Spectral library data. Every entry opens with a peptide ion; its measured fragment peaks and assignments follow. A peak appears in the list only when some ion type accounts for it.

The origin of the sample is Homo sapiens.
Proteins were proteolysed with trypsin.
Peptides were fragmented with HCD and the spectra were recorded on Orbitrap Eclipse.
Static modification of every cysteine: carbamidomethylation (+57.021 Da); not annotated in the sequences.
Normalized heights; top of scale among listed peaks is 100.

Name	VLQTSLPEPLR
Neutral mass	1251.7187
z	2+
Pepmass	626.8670
# Ion m/z	norm. int.	assignment
611.350	100	y5
912.511	57	y8
811.466	39	y7
1040.568	35	y9
185.164	34	a2
511.787	25	y9-H2O^2
385.255	22	y3
724.422	22	y6
175.118	20	y1
213.158	11	b2
368.229	11	y3-NH3
341.216	9	b3
511.285	7	b5-H2O
Probability: 99%